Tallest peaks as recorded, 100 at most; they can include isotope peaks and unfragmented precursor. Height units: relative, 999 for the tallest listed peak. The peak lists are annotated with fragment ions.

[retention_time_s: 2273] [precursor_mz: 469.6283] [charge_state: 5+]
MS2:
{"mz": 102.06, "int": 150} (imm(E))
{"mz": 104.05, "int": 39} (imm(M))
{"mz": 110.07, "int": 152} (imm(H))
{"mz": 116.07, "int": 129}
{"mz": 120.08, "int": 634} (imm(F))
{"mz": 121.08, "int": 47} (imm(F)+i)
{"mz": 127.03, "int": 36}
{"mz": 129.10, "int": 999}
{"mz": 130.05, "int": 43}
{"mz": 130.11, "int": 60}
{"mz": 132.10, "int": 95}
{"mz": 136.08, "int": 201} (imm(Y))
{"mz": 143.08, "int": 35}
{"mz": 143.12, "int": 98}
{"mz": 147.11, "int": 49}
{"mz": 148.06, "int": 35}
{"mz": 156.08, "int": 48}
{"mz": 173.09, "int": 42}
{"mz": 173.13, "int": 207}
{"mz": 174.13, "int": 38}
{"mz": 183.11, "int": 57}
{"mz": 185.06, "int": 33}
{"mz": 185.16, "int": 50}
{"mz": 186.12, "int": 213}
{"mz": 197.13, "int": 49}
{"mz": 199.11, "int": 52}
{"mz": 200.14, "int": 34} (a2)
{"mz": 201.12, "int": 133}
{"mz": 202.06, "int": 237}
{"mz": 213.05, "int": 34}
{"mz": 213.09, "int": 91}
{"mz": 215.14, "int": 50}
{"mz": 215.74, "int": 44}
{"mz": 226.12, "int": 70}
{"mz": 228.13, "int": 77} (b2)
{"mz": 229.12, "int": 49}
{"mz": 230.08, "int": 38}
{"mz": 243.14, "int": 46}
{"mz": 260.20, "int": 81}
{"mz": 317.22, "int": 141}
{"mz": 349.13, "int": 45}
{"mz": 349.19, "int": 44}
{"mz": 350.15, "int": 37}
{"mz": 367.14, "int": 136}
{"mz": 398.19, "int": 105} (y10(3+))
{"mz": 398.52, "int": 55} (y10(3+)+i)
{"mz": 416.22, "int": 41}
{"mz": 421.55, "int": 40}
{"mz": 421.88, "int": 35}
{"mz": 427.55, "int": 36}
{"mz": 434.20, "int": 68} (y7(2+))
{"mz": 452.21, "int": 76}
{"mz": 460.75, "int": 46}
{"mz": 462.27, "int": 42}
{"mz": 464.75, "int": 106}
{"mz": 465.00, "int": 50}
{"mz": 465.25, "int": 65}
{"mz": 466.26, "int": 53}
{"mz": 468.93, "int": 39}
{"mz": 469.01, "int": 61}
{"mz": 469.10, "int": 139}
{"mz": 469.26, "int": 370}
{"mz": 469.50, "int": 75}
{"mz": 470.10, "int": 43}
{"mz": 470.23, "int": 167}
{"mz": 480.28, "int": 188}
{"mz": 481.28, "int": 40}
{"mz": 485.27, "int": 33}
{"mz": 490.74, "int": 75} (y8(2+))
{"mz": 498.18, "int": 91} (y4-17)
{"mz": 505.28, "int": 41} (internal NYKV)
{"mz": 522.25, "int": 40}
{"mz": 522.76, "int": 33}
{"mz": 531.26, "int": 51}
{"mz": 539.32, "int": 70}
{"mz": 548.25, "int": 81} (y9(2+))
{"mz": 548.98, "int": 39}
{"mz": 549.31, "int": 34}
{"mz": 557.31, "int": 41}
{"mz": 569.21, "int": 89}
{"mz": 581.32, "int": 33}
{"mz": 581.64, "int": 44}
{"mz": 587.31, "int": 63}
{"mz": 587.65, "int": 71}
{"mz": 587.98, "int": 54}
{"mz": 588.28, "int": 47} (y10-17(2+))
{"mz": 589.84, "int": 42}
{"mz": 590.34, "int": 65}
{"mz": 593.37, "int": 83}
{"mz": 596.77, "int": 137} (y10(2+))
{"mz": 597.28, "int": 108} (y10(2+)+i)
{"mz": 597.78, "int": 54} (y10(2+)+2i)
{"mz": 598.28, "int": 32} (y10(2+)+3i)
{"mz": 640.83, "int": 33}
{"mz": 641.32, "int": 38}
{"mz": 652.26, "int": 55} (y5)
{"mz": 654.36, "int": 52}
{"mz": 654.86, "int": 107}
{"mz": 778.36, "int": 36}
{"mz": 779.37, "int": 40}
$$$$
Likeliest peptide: LNYKVEEEFPDLSKHNNHM - high, 90%
PTMs: none
Calculated mass: 2343.0954 Da
Error: +4.1 ppm
Share of listed intensity explained: 26%
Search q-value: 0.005
Protein: creatine kinase (C7ASM1)
Position in protein: 12-30

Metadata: Derived from Siniperca chuatsi. Sample details: material: fermented fish (Chouguiyu); treatment: spontaneous fermentation; time: 8 days fermentation; extract: peptide extract (0.01 M HCl, ethanol deproteinised). The peptides went into the measurement without being digested by a protease. Instrument used: Q Exactive HF. Fragmentation used: HCD.